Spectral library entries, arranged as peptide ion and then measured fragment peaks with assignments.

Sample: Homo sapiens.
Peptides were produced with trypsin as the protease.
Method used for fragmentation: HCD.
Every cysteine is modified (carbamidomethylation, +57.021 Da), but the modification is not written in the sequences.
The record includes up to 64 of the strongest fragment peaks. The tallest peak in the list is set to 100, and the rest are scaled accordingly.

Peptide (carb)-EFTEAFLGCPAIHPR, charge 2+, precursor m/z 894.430
129.1017 10
136.0751 19
145.0604 7 a1
169.0968 5 int(PA)
173.0555 52 b1
173.1283 9
175.1181 26 y1
189.0878 5
201.1224 6
218.3554 4
230.0754 6
231.0953 9 int(TE)
234.0983 5
240.1337 6
247.1046 5
249.1215 5 int(FT)
272.0186 4
272.1717 48 y2
302.1365 9 int(TEA)
315.1646 5
320.1222 34 b2
328.1091 4
360.1529 15
392.2026 5 y3-NH3
403.1593 49 b3-H2O
409.2300 37 y3
421.1719 23 b3
449.2008 8 int(FTEA)
463.3628 5
532.2045 64 b4-H2O
550.2159 24 b4
553.2366 6
578.2560 6
603.2377 9 b5-H2O
621.2533 38 b5
690.4033 53 y6
850.4338 10 y7
904.4216 6
907.4537 100 y8
1020.5392 50 y9
1167.6028 38 y10
1238.6503 27 y11
1367.6792 7 y12
1640.7017 6
Confidence: 99%

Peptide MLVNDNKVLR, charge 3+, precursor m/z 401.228
102.0553 12
104.0531 42 imm M
110.0715 16
112.0869 3 imm R-NH3
115.0864 10
120.0808 20
129.1021 65
130.0860 16
136.0753 13
143.0811 6
143.1174 8
147.1123 22
157.1330 7
158.0920 6 y1-NH3
159.0913 3
169.0965 3
172.1154 14
173.0552 3
173.1286 12
175.1186 100 y1
179.0363 7
183.1123 9
183.1484 3
185.1644 40 int(LV-CO)
187.1436 7
197.1277 6
199.1800 17
201.1227 6
204.1345 3
213.1593 15 int(LV)
215.1386 6
217.1362 35 a2
226.1178 4
227.1743 6
232.1394 3
244.1654 10
245.1307 5 b2
260.1967 3
288.2026 22 y2
306.6939 3 y5-NH3++
315.2082 3 y5++
333.1910 7
345.2227 7
385.2542 5
387.2700 21 y3
387.7249 3
418.9923 3
421.2273 3 y7-NH3++
429.2207 7
429.7453 20 y7++
458.2981 12
479.2784 16 y8++
500.3519 12
515.3652 7 y4
543.7759 7
569.3258 8
571.2537 8
571.3301 3
587.3420 3
629.4045 8 y5
700.4199 7
744.4399 13 y6
841.4580 6 y7-NH3
858.4787 15 y7
Confidence: 99%

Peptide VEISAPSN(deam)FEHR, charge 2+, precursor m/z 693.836
173.1287 1
175.1196 6 y1
183.1134 5
201.1240 25 a2
215.1403 3 int(EI-CO)
229.1189 60 b2
240.1347 4
243.1343 2 int(EI)
254.1505 5
255.1338 2
258.1454 2
294.1446 1
300.1193 1 int(PSN(deam))
312.1484 1
312.1826 9 y2
342.2039 7 b3
365.1829 1
368.2200 2
369.1784 12
383.1918 4
387.1884 8
401.2051 2 int(EISA)
411.2289 5 b4-H2O
412.1484 1
429.2342 4 b4
441.2217 1 y3
444.2054 19 y7++
454.2659 1
472.2784 2 a5
479.7256 6 y8++
482.2621 3 b5-H2O
500.2717 2 b5
523.2409 6 y9++
579.7834 5 y10++
588.2900 11 y4
635.3001 2 y11-H2O++
703.3184 2 y5
713.2952 1 int(PSN(deam)FEH)
743.4068 1
743.7411 1
789.8994 5
790.3725 9
825.4143 1
868.9337 4
869.4174 6
870.3788 4 y7-NH3
887.4031 100 y7
925.4796 4
958.4407 20 y8
1027.4749 2
1028.4556 2 y9-NH3
1045.4716 45 y9
1158.5566 16 y10
Confidence: 99%

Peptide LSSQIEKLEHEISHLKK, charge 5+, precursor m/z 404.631
101.0715 44 imm Q
102.0554 36 imm E
105.0661 23
110.0717 48 imm H
120.0811 16
129.0663 30
129.1026 100 y1-H2O
130.0867 17 y1-NH3
137.1165 9
147.0767 49
147.1129 31 y1
157.0614 9
173.1281 22 a2
175.0717 29
181.0612 9
197.1289 14
201.1235 15 b2
215.1396 17
216.0984 31
243.1347 11
267.1093 9
275.2069 20 y2
285.1198 9
338.1807 9 int(ISH)
388.2913 13 y3
413.2093 9
425.2419 11
429.2480 11
429.4984 21
429.7478 12
442.4964 14
446.9995 10
455.7584 14
471.2268 10
473.0129 9
477.2656 17
477.5157 20
491.6131 22
491.9493 23
496.2881 12 y8++
497.9500 9
529.6370 12
535.3109 31 y13+++
535.6446 36 y13+++ isotope
561.3109 11
566.3201 17
571.9946 24
572.3246 72
578.3315 9
589.6588 9
601.3398 11
607.3394 10
612.3848 19 y5
617.3535 20 y10++
638.3202 9
681.3979 22 y11++
706.3997 24
708.4080 24
710.4102 33
711.4005 10
725.4667 14 y6
745.9211 28 y12++
802.4589 15 y13++
854.5054 12 y7
Confidence: 99%